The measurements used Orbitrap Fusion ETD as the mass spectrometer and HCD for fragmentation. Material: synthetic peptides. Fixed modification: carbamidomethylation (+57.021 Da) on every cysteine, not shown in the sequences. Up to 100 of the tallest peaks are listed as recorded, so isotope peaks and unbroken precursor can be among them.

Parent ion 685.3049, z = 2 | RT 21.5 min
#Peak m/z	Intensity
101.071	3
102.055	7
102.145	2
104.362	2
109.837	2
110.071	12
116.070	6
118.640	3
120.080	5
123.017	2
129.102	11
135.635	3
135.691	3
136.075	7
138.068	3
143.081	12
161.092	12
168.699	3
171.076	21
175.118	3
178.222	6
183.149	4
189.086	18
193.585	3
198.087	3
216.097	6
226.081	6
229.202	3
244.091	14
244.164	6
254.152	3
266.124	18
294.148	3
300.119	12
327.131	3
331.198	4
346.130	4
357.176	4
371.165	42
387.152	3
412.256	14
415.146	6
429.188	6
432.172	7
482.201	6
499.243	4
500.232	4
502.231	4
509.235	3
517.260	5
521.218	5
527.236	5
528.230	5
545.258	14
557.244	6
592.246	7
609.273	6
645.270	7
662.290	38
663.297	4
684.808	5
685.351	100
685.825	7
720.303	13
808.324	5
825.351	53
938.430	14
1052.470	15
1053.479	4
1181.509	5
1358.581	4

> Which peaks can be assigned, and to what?
101.071: immonium Q
102.055: immonium E
110.071: immonium H
136.075: immonium Y
161.092: a2
171.076: b2-H2O
189.086: b2
216.097: y2-H2O
226.081: int EN-H2O
244.091: int EN
266.124: int QH
300.119: b3-H2O
327.131: int YY
357.176: int ENL
371.165: y3
415.146: b4-NH3
429.188: int YQH
432.172: b4
482.201: y4-NH3
517.260: a5
527.236: b5-H2O
528.230: b5-NH3
545.258: b5
557.244: int YQHQ
592.246: int YYQH
645.270: y5-NH3
662.290: y5
663.297: y5 M+1
808.324: y6-NH3
825.351: y6
938.430: y7
1052.470: y8
1053.479: y8 M+1
1181.509: y9

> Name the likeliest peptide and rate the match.
STENLYYQHQS
Certainty: firm, 99%

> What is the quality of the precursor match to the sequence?
Calculated m/z: 685.3046; error: +0.5 ppm.

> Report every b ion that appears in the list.
b2, b4 and b5.